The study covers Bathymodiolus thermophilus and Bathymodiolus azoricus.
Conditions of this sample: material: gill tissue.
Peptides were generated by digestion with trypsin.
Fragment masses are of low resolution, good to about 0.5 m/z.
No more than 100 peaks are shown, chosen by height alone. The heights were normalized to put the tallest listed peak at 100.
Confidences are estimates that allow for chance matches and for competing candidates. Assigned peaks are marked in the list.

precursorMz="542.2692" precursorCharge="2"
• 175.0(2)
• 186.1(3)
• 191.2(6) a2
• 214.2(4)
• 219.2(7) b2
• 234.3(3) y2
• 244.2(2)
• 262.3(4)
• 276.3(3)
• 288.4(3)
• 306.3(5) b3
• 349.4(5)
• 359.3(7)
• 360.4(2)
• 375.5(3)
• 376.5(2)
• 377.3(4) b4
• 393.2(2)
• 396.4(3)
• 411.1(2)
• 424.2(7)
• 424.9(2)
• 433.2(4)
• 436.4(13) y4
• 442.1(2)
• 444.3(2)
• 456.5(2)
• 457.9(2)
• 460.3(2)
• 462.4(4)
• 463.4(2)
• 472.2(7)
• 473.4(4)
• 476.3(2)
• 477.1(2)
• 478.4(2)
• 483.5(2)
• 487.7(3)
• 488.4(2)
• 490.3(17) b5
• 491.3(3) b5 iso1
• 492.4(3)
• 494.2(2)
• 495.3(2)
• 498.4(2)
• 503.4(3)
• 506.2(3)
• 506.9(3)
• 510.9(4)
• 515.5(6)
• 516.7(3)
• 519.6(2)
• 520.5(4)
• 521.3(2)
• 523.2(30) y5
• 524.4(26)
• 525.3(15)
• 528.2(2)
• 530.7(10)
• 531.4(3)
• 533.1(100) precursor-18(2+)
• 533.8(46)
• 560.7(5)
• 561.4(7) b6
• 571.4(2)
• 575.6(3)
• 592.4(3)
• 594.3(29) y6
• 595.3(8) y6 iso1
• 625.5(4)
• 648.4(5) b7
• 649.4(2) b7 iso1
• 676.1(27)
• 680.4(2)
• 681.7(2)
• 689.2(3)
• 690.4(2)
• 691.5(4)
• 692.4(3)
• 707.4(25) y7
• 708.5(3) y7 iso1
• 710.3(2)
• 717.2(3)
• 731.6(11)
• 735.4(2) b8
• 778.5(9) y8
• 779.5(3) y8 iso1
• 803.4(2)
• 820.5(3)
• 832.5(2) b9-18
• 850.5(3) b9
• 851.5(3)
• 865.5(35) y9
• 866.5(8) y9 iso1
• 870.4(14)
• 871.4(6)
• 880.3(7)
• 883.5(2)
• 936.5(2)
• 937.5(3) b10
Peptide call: AFSALASSDSK
Reliability: 0.99
Formula: C46H74N12O18 | Calculated monoisotopic mass: 1082.5244 Da | Share of listed intensity explained: 48% | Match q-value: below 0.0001 | Neutral mass: 1082.524 Da | Residues the ladder does not order: A1-F2